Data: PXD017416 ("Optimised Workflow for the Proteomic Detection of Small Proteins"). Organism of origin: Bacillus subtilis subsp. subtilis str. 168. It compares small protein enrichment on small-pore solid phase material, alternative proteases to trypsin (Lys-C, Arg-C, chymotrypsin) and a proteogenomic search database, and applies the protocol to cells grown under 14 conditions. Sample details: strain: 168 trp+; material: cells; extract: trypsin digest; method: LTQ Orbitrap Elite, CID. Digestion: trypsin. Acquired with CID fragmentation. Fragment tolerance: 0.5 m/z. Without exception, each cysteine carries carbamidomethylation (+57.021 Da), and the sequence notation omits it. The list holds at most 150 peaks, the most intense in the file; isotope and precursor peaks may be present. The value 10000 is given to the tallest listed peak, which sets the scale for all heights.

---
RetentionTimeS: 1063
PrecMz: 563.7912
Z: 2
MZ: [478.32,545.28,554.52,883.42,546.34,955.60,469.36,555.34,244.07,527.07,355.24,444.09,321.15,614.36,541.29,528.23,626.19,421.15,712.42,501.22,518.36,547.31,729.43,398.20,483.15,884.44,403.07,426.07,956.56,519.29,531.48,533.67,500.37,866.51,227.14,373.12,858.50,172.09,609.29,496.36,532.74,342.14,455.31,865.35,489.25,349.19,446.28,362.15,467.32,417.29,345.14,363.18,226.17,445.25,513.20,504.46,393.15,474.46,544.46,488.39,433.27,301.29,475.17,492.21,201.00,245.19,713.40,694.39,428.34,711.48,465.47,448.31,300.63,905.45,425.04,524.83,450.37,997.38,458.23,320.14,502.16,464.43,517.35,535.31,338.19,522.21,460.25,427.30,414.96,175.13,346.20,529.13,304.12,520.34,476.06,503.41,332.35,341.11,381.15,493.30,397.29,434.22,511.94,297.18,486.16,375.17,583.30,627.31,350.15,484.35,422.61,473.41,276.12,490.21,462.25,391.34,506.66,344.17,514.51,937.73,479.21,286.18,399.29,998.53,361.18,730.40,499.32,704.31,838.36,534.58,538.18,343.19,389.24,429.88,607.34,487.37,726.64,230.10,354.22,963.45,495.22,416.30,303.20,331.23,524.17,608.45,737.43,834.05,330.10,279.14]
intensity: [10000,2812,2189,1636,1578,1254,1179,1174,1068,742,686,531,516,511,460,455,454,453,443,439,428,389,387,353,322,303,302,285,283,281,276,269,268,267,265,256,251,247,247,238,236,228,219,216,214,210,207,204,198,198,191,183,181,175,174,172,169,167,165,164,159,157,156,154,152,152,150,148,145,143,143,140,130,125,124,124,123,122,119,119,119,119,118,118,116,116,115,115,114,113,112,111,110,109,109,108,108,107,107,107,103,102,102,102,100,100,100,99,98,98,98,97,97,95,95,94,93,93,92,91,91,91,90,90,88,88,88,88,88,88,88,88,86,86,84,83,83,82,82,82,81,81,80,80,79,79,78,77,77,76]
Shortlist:
1. GNPEDIKEPK | firm, 99%
Mods: none; Elemental formula: C48H79N13O18; Mass error: +1.1 ppm; Explained intensity: 49%; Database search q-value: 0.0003; Observed mass: 1125.568 Da; Order not shown by the fragments: G1-N2, P9-K10
Assignments:
- 172.09: b2
- 227.14: y2-NH3
- 244.07: y2
- 355.24: y3-H2O
- 373.12: y3
- 398.20: b4
- 399.29: b4 M+1
- 469.36: y8-H2O²⁺
- 478.32: y8²⁺
- 501.22: y4
- 502.16: y4 M+1
- 554.52: precursor-H2O²⁺
- 609.29: b6-NH3
- 614.36: y5
- 626.19: b6
- 627.31: b6 M+1
- 712.42: y6-NH3
- 713.40: y6-NH3 M+1
- 729.43: y6
- 730.40: y6 M+1
- 858.50: y7
- 865.35: b8-H2O
- 866.51: b8-NH3
- 883.42: b8
- 884.44: b8 M+1
- 955.60: y8
- 956.56: y8 M+1